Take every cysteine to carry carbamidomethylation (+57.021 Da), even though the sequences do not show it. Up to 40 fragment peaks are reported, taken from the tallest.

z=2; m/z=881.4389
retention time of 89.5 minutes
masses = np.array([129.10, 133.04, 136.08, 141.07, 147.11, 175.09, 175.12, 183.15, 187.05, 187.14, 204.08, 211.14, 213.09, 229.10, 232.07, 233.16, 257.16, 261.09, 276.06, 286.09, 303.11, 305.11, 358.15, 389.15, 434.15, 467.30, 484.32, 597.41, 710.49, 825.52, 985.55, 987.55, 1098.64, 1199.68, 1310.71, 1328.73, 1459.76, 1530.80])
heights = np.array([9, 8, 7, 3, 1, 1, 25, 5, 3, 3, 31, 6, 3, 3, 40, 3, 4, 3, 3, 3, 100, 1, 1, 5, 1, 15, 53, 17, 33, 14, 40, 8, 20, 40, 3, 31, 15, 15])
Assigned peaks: 303.11 is b3 | 484.32 is y4 | 1199.68 is y10 | 232.07 is b2 | 985.55 is y8 | 710.49 is y6 | 1328.73 is y11 | 204.08 is a2 | 175.12 is y1 | 1098.64 is y9 | 597.41 is y5 | 467.30 is y4-NH3 | 1459.76 is y12 | 1530.80 is y13 | 825.52 is y7 | 133.04 is a1 | 211.14 is LP internal | 183.15 is LP-CO internal | 389.15 is LCD internal | 257.16 is y2-NH3 | 276.06 is CD internal | 1310.71 is y11-H2O | 261.09 is ME internal | 434.15 is b4
Peptide: CAAMETLCDILPLVR (confidence 99%)
Elemental formula: C74H128N20O23S3 | Calculated monoisotopic mass: 1760.8623 Da | Precursor mass error: +0.5 ppm | Intensity explained: 91% | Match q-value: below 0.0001 | Precursor neutral mass: 1760.863 Da

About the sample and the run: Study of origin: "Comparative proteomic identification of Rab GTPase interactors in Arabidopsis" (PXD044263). The sample comes from Arabidopsis thaliana. Sample conditions: strain: Col-0; material: roots; treatment: naphthyl acetic acid; dose: 5 µM; time: 3 days after treatment (17 days growth); medium: 0.3x Murashige and Skoog, 1% sucrose, liquid; extract: anti-GFP co-immunoprecipitation of crosslinked microsomes. The sample was digested using trypsin. Spectra from Q Exactive.